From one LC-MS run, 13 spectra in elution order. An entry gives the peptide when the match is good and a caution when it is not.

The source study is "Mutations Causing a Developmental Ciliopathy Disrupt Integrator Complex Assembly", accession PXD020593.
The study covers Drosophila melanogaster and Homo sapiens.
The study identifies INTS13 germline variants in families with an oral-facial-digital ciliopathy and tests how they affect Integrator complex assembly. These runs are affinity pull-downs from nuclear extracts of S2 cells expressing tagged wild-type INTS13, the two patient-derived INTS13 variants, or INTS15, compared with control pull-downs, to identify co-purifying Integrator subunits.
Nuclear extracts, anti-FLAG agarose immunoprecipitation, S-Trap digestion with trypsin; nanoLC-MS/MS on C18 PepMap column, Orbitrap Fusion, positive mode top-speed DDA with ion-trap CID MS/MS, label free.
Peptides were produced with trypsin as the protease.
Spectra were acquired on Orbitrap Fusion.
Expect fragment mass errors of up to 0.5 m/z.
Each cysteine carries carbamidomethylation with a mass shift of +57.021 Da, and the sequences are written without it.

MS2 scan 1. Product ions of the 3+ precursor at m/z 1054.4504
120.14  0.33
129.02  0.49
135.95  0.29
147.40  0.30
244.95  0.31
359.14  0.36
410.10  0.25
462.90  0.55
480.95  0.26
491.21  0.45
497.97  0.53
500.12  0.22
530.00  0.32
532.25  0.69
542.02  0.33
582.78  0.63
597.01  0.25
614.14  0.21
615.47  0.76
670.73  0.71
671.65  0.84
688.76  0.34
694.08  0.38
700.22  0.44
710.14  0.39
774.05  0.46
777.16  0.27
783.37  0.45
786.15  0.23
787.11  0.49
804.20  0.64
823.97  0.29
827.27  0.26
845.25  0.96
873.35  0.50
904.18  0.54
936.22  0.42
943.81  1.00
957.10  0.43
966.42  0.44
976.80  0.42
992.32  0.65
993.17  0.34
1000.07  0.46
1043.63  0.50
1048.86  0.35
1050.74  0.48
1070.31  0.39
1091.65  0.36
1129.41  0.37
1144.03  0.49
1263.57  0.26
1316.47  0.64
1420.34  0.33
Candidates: unassigned

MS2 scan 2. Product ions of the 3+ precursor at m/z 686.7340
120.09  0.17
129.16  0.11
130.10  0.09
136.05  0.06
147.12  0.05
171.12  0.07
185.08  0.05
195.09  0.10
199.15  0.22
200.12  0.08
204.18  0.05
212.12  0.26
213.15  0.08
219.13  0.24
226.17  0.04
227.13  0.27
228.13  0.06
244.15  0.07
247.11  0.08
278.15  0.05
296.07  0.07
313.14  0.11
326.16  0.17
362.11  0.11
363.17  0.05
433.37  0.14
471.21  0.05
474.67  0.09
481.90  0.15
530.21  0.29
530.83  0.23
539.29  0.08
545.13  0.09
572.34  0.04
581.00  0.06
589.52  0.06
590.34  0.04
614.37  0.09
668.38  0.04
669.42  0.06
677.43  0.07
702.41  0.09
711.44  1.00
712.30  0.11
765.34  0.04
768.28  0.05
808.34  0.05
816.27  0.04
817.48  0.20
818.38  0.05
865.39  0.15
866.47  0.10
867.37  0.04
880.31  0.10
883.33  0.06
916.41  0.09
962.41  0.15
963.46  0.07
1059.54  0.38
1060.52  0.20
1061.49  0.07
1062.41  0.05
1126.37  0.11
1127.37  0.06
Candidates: {"LIVVPDPPHANRPLPPTPK": 0.90}
Intensity explained: 34%
Peaks accounted for: 147.12 y1 +K, 244.15 y2 +P, 539.29 y5 +PPT, 614.37 y11++, 711.44 y13++ +PP, 474.67 y13+++, 817.48 y15++ +PD, 916.41 y17++ +VV, 227.13 b2 +LI, 326.16 b3 +V, 129.16 y1-H2O, 226.17 y2-H2O, 702.41 y13-H2O++, 199.15 a2

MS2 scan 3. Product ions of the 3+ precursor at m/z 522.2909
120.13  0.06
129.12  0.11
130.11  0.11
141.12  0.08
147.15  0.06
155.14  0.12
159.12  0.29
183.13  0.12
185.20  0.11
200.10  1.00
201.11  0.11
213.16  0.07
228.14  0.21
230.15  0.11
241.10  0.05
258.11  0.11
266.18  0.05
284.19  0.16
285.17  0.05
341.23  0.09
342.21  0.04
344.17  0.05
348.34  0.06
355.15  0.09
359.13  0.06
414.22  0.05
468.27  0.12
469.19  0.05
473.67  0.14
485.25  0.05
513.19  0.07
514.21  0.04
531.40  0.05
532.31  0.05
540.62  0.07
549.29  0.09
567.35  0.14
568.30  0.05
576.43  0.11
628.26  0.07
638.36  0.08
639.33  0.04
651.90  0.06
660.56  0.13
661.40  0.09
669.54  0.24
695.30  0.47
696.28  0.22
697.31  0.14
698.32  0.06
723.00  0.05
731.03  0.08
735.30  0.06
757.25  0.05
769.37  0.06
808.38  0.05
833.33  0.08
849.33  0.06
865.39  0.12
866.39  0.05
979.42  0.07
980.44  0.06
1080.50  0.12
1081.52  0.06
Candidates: {"NIWATNGIGAVLAHK": 0.99}
Intensity explained: 63%
Peaks accounted for: 147.15 y1 +K, 284.19 y2 +H, 355.15 y3 +A, 468.27 y4 +L, 567.35 y5 +V, 638.36 y6 +A, 695.30 y7 +G, 348.34 y7++, 808.38 y8 +I, 865.39 y9 +G, 979.42 y10 +N, 1080.50 y11 +T, 576.43 y12++ +A, 669.54 y13++ +W, 228.14 b2 +NI, 414.22 b3 +W, 485.25 b4 +A, 757.25 b7 +TNG, 129.12 y1-H2O, 130.11 y1-NH3, 266.18 y2-H2O, 660.56 y13-H2O++, 200.10 a2, 549.29 b11++ or y5-H2O, 159.12 immonium W, 469.19 y4 isotope, 639.33 y6 isotope, 696.28 y7 isotope, 866.39 y9 isotope, 1081.52 y11 isotope

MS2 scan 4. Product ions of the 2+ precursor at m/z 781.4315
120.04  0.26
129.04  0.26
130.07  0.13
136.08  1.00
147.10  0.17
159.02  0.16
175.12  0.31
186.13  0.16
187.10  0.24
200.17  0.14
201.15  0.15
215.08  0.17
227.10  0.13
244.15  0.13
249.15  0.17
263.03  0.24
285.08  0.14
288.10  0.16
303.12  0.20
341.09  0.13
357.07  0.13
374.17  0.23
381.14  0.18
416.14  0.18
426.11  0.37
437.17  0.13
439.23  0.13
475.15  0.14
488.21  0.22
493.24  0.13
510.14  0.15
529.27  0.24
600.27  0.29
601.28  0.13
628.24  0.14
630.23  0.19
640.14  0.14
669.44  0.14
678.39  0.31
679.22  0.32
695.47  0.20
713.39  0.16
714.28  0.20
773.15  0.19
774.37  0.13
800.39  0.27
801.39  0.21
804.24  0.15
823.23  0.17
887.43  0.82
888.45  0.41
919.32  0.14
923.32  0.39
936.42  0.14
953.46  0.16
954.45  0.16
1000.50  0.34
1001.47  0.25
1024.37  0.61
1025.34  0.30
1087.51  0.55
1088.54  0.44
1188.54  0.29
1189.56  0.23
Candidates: {"TSNATSLSSLALQLR": 0.99}
Intensity explained: 42%
Peaks accounted for: 175.12 y1 +R, 288.10 y2 +L, 416.14 y3 +Q, 529.27 y4 +L, 600.27 y5 +A, 713.39 y6 +L, 800.39 y7 +S, 887.43 y8 +S, 1000.50 y9 +L, 1087.51 y10 +S, 1188.54 y11 +T, 630.23 y12++ +A, 303.12 b3 +TSN, 374.17 b4 +A, 475.15 b5 +T, 678.39 y13-H2O++, 285.08 b3-H2O, 357.07 b4-NH3, 601.28 y5 isotope, 888.45 y8 isotope, 1001.47 y9 isotope, 1088.54 y10 isotope, 1189.56 y11 isotope

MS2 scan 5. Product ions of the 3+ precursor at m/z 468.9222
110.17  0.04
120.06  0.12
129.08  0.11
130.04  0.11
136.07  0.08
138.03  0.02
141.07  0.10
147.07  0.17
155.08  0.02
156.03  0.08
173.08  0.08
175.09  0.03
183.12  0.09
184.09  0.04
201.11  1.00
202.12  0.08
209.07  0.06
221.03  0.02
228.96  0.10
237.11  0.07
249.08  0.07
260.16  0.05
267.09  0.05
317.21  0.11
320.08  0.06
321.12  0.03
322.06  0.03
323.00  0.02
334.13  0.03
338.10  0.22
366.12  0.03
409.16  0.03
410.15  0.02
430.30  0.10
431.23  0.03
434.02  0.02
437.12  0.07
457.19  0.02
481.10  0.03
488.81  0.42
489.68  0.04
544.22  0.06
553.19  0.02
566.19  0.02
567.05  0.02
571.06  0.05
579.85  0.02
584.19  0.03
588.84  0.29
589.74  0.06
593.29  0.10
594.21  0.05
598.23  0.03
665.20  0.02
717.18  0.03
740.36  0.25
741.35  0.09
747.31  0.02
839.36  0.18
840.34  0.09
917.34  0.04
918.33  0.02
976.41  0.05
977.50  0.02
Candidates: {"DLAEHVFYLGLK": 0.99}
Intensity explained: 66%
Peaks accounted for: 147.07 y1 +K, 260.16 y2 +L, 317.21 y3 +G, 430.30 y4 +L, 593.29 y5 +Y, 740.36 y6 +F, 839.36 y7 +V, 976.41 y8 +H, 488.81 y8++, 553.19 y9++ +E, 588.84 y10++ +A, 228.96 b2 +DL, 566.19 b5 +AEH, 665.20 b6 +V, 129.08 y1-H2O, 130.04 y1-NH3, 201.11 a2, 120.06 immonium F, 136.07 immonium Y, 431.23 y4 isotope, 594.21 y5 isotope, 741.35 y6 isotope, 840.34 y7 isotope, 977.50 y8 isotope

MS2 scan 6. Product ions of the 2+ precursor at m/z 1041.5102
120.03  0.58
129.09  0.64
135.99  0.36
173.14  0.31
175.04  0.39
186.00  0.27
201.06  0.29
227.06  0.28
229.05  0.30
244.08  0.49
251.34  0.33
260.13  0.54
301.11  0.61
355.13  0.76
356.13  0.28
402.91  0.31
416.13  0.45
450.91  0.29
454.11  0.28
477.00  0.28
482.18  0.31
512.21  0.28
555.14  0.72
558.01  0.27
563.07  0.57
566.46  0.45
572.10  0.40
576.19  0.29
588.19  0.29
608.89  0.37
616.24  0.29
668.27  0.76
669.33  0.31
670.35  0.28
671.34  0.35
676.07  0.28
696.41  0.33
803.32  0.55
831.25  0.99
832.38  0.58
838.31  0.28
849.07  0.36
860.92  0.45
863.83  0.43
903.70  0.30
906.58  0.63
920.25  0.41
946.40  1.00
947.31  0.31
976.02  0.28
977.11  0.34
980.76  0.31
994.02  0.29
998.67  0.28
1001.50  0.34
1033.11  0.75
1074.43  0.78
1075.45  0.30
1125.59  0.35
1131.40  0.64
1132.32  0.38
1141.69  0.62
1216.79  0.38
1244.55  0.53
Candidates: {"RVVAELYDQGIFDQGDLSG": 0.99}
Intensity explained: 38%
Peaks accounted for: 576.19 y6, 838.31 y8 +FD, 355.13 b3 +RVV, 555.14 b5 +AE, 668.27 b6 +L, 831.25 b7 +Y, 946.40 b8 +D, 1074.43 b9 +Q, 1131.40 b10 +G, 1244.55 b11 +I, 696.41 b12++ +F, 129.09 a1, 120.03 immonium F, 135.99 immonium Y, 669.33 b6 isotope, 832.38 b7 isotope, 947.31 b8 isotope, 1075.45 b9 isotope, 1132.32 b10 isotope

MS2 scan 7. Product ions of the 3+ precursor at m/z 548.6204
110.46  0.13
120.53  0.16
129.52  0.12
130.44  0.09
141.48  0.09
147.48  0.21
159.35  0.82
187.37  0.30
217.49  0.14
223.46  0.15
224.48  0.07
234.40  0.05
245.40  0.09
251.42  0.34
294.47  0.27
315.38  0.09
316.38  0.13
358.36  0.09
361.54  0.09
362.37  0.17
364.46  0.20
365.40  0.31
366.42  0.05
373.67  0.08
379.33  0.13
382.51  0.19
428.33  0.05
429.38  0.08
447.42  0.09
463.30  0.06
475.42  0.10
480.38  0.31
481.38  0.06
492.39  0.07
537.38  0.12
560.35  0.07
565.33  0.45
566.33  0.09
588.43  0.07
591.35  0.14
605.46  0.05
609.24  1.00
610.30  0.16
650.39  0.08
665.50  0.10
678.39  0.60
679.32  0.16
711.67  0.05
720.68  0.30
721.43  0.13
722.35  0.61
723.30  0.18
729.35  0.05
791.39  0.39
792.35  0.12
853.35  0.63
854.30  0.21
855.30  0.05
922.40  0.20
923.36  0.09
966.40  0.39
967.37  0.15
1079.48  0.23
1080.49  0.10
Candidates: {"DAQLHIIMIEDAFK": 0.99}
Intensity explained: 57%
Peaks accounted for: 365.40 y3 +AFK, 480.38 y4 +D, 609.24 y5 +E, 722.35 y6 +I, 853.35 y7 +M, 966.40 y8 +I, 1079.48 y9 +I, 665.50 y11++ +LH, 729.35 y12++ +Q, 428.33 b4, 565.33 b5 +H, 678.39 b6 +I, 791.39 b7 +I, 922.40 b8 +M, 463.30 y4-NH3, 591.35 y5-H2O, 650.39 a6, 366.42 y3 isotope, 481.38 y4 isotope, 566.33 b5 isotope, 610.30 y5 isotope, 679.32 b6 isotope, 723.30 y6 isotope, 792.35 b7 isotope, 854.30 y7 isotope, 923.36 b8 isotope, 967.37 y8 isotope, 1080.49 y9 isotope

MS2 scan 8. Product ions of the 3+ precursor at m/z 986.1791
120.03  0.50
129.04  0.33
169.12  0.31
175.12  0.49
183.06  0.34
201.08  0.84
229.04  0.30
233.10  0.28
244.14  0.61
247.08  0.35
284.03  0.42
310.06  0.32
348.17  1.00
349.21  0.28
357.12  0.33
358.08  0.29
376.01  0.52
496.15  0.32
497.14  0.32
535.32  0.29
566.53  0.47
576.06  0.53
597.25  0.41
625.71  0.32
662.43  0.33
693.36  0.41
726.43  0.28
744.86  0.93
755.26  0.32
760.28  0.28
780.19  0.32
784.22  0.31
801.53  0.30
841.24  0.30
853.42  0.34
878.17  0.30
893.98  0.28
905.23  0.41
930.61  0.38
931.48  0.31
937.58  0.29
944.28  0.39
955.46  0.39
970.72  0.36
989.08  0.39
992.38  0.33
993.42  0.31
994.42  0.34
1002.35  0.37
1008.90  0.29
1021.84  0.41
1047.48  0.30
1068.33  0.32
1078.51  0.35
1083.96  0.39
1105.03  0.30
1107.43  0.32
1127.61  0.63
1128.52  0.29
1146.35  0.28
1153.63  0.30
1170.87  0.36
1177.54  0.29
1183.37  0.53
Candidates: {"TIQDKDSPANPLVSNNLASISTLLDSSR": 0.35}
Peaks accounted for: 175.12 y1 +R, 233.10 y4++ +DSS, 1078.51 y10, 944.28 y18++, 1083.96 b21++, 760.28 a7, 1177.54 y23-H2O++ or y23-NH3++

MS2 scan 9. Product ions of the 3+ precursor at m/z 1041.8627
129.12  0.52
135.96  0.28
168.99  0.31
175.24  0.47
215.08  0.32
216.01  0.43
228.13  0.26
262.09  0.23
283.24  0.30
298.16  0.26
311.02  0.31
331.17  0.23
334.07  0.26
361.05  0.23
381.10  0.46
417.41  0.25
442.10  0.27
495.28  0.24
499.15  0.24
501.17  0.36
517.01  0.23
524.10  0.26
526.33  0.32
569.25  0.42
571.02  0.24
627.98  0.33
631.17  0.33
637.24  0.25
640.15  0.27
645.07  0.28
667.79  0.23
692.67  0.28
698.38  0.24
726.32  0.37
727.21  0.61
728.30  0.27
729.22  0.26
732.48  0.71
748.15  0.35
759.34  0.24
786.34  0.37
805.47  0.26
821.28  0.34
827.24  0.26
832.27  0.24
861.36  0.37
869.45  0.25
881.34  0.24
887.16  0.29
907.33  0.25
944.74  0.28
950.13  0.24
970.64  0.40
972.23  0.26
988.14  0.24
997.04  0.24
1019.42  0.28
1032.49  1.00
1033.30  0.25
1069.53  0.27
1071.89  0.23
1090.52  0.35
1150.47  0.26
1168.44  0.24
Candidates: unassigned

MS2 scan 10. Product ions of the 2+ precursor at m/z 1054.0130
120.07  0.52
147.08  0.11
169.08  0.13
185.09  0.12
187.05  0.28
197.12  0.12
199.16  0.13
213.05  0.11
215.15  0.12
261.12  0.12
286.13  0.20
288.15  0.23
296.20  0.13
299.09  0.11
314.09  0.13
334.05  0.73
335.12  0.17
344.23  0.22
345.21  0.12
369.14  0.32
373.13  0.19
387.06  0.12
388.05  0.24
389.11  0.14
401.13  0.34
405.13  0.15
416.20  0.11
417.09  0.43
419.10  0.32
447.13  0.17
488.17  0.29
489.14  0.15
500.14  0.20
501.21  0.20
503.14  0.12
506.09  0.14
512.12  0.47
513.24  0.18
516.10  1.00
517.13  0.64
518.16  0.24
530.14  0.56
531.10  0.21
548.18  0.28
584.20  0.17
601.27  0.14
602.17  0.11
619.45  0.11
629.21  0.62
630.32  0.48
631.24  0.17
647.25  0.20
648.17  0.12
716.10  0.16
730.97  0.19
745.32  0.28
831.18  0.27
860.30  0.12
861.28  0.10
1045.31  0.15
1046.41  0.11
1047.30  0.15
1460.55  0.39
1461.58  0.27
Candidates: {"EGFITVPDTTWDDIGALEK": 0.99}
Intensity explained: 42%
Peaks accounted for: 147.08 y1 +K, 389.11 y3 +LE, 630.32 y6 +IGA, 745.32 y7 +D, 860.30 y8 +D, 1046.41 y9 +W, 1460.55 y13, 730.97 y13++, 187.05 b2 +EG, 334.05 b3 +F, 447.13 b4 +I, 548.18 b5 +T, 647.25 b6 +V, 500.14 y5-NH3, 169.08 b2-H2O, 530.14 b5-H2O, 629.21 b6-H2O, 419.10 a4, 120.07 immonium F, 531.10 b5-H2O isotope, 631.24 y6 isotope, 1461.58 y13 isotope

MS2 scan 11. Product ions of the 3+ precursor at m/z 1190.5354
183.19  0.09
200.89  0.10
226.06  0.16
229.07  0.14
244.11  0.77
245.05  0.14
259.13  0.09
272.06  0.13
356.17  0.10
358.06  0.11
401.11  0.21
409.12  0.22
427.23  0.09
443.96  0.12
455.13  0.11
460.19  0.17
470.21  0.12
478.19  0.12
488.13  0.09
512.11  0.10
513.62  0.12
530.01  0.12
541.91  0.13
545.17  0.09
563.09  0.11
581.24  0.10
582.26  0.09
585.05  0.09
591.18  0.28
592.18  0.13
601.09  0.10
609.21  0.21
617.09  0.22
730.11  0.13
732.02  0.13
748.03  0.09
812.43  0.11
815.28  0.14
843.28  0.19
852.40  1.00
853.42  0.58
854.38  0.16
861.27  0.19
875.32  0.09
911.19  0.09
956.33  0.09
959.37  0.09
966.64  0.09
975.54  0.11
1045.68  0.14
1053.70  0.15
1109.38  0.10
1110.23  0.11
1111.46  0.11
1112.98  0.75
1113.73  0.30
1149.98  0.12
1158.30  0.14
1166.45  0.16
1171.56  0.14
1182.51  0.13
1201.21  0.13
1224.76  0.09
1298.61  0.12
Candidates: {"GDVEESMLLCDGCDDSYHTFCLLPPLTSIPK": 0.90}
Intensity explained: 38%
Peaks accounted for: 244.11 y2 +PK, 545.17 y5 +TSI, 852.40 y8 +PPL, 812.43 y14++, 1298.61 y22++, 272.06 b3 +GDV, 401.11 b4 +E, 617.09 b6 +ES, 861.27 b8 +ML, 1166.45 b20++, 226.06 y2-H2O, 512.11 b5-H2O, 843.28 b8-H2O, 956.33 b9-H2O, 427.23 y4-NH3 or y8++, 853.42 y8 isotope

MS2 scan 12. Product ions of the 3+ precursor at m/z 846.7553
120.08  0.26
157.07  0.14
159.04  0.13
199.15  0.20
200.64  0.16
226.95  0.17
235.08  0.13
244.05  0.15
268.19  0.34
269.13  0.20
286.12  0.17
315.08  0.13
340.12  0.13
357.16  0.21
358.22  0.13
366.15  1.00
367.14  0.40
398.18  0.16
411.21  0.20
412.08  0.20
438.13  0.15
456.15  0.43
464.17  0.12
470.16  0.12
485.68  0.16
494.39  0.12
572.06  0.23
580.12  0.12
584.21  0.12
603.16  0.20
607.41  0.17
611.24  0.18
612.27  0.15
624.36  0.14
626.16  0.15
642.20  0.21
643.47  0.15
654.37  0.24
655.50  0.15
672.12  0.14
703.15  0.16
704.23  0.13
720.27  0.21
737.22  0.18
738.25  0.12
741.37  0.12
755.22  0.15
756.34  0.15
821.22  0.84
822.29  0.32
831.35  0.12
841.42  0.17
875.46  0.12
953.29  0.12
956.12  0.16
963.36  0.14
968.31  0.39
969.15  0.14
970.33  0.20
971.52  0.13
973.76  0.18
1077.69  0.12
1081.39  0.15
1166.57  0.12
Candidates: {"LINEATLPSNLCMLFPGWDPHL": 0.90}
Intensity explained: 38%
Peaks accounted for: 366.15 y3 +PHL, 821.22 y7, 411.21 y7++, 968.31 y8 +F, 1081.39 y9 +L, 226.95 b2 +LI, 470.16 b4 +NE, 642.20 b6 +AT, 755.22 b7 +L, 1166.57 b11, 737.22 b7-H2O, 720.27 b13-H2O++, 199.15 a2, 120.08 immonium F, 159.04 immonium W, 822.29 y7 isotope, 969.15 y8 isotope

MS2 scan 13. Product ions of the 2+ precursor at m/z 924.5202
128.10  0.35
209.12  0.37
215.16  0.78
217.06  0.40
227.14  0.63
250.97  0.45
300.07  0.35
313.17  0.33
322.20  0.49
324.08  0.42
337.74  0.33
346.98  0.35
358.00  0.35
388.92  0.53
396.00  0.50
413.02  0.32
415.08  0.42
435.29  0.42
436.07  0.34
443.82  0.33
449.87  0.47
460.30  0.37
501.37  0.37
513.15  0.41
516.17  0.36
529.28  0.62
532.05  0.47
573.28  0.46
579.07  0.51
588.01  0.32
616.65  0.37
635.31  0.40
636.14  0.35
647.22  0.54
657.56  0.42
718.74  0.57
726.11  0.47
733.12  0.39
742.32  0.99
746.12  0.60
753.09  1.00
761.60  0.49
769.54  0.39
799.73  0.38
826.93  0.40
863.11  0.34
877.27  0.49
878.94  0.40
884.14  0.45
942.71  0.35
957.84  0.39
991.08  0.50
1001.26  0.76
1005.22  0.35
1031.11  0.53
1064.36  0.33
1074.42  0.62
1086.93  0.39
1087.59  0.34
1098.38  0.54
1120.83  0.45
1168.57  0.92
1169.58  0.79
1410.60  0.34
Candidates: {"LAHLIVDLLNNIEAGSR": 0.90}
Intensity explained: 7%
Peaks accounted for: 746.12 y7, 322.20 b3 +LAH, 435.29 b4 +L, 647.22 b6 +IV